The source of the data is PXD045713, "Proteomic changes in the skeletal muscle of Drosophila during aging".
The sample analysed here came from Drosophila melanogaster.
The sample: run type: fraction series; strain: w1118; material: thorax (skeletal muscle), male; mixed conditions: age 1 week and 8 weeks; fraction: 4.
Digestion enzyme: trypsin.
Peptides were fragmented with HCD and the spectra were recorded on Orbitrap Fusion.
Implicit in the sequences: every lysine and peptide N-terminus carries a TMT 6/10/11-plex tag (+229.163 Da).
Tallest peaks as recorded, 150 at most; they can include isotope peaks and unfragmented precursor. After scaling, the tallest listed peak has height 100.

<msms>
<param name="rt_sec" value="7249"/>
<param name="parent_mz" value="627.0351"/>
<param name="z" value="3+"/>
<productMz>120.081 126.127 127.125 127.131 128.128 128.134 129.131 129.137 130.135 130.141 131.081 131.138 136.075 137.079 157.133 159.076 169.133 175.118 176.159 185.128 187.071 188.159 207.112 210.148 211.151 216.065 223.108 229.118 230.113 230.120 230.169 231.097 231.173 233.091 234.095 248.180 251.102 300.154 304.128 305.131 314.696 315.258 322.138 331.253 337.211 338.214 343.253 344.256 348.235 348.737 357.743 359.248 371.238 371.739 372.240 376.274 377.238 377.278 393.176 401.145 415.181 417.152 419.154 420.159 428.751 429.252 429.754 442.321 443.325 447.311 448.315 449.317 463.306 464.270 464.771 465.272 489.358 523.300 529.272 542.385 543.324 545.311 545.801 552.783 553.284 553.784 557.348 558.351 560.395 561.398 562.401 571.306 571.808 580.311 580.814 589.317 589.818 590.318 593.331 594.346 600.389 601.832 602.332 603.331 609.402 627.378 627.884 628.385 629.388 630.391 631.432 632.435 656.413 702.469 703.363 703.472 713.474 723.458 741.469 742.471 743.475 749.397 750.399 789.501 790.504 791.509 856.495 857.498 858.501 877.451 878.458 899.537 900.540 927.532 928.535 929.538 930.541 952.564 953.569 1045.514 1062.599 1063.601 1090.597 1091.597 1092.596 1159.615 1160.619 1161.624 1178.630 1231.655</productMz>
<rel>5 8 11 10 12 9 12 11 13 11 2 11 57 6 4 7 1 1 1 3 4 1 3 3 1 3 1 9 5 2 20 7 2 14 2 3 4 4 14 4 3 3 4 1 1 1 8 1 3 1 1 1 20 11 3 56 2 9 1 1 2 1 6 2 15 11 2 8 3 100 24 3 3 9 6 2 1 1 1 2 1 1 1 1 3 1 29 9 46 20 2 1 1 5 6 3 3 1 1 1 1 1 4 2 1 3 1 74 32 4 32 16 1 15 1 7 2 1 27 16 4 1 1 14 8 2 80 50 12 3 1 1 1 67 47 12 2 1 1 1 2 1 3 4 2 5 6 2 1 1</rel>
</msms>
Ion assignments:
126.127 reporter
127.125 reporter
127.131 reporter
128.128 reporter
128.134 reporter
129.131 reporter
129.137 reporter
130.135 reporter
130.141 reporter
131.081 int(SA-CO)
131.138 reporter
136.075 imm(Y)
137.079 imm(Y) isotope
157.133 int(AI-CO)
159.076 int(SA)
185.128 int(AI)
187.071 int(DA)
223.108 int(YS-CO)
229.118 int(ID)
230.113 int(SAA)
230.120 int(ID) isotope
230.169 intact tag
231.173 intact tag isotope
233.091 int(YS-H2O)
234.095 int(YS-H2O) isotope
251.102 int(YS)
300.154 int(DAI)
304.128 int(AYS-H2O)
305.131 int(AYS-H2O) isotope
315.258 a1
322.138 int(AYS)
343.253 b1
344.256 b1 isotope
359.248 y1-NH3
376.274 y1
377.278 y1 isotope
393.176 int(AYSA)
415.181 int(DAID)
442.321 b2
443.325 b2 isotope
447.311 y2
448.315 y2 isotope
449.317 y2 2nd isotope
542.385 y3-H2O
557.348 b3
558.351 b3 isotope
560.395 y3
561.398 y3 isotope
562.401 y3 2nd isotope
631.432 y4
632.435 y4 isotope
702.469 y5
703.472 y5 isotope
713.474 a5
723.458 b5-H2O
741.469 b5
742.471 b5 isotope
743.475 b5 2nd isotope
789.501 y6
790.504 y6 isotope
791.509 y6 2nd isotope
856.495 b6
857.498 b6 isotope
858.501 b6 2nd isotope
899.537 a7
900.540 a7 isotope
927.532 b7
928.535 b7 isotope
929.538 b7 2nd isotope
930.541 b7 3rd isotope
952.564 y7
953.569 y7 isotope
1062.599 a8
1063.601 a8 isotope
1090.597 b8
1091.597 b8 isotope
1092.596 b8 2nd isotope
1159.615 b9-H2O
1160.619 b9-H2O isotope
1161.624 b9-H2O 2nd isotope
Top hit: LVDAIDAYSAALAK
Confidence in the match: high
Formula: C80[13C]8H145N17[15N]2O25
Calculated monoisotopic mass: 1878.0868 Da